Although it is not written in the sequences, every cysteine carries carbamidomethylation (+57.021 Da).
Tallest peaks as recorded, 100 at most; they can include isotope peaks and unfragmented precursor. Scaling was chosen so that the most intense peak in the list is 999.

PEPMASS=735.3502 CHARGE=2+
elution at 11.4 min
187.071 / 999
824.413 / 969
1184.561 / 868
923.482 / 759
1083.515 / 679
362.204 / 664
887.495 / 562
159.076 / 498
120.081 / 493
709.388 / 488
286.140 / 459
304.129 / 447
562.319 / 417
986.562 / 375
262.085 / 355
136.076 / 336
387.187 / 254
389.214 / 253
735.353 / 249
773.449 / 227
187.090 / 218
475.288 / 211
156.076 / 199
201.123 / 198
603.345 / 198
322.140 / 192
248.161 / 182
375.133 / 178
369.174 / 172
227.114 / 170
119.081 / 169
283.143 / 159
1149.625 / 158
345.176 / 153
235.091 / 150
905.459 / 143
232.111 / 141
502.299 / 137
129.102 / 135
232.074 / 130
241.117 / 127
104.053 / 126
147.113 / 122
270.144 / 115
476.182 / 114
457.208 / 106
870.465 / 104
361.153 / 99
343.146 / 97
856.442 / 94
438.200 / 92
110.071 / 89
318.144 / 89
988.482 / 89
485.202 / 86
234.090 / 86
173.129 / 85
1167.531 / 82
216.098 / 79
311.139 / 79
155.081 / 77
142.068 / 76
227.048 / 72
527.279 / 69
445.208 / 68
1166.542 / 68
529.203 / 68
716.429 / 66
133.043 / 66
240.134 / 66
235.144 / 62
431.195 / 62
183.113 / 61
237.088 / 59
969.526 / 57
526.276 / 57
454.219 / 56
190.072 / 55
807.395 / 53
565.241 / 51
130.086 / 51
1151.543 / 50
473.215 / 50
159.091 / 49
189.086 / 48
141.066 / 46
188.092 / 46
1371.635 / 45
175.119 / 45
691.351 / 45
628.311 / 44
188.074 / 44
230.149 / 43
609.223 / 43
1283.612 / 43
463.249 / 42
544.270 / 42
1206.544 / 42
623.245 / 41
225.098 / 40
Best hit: DAVTCVDFSINTK - confident, 99%
PTMs: only the fixed ones
Molecular formula: C62H100N16O23S
Calculated mass: 1468.6868 Da
Intensity explained: 59%
Cleavages seen: 11 of 12
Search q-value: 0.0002
Neutral mass: 1468.686 Da
Residues the ladder does not order: D1-A2
Assigned peaks: 120.081 imm(F), 129.102 y1-18, 130.086 y1-17, 133.043 imm(C(cam)), 147.113 y1, 159.076 a2, 173.129 internal VT-28, 183.113 internal VT-18, 187.071 b2, 188.074 b2+i, 201.123 internal VT, 216.098 internal NT, 230.149 y2-18, 234.090 internal TC-28, 248.161 y2, 262.085 internal TC, 286.140 b3, 343.146 internal VTC-18, 345.176 y3-17, 361.153 internal VTC, 362.204 y3, 369.174 b4-18, 375.133 internal CVD, 387.187 b4, 475.288 y4, 476.182 internal TCVD, 529.203 b5-18, 562.319 y5, 709.388 y6, 735.353 precursor^2, 807.395 y7-17, 824.413 y7, 923.482 y8, 1083.515 y9, 1166.542 y10-18, 1167.531 y10-17, 1184.561 y10

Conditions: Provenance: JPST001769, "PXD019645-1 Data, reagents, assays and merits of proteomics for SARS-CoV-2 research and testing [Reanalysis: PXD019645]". The data also served to build spectral libraries for DIA and PRM assays of SARS-CoV-2 proteins. Digestion of the proteins employed trypsin. Mass spectrometer used: Orbitrap Fusion Lumos.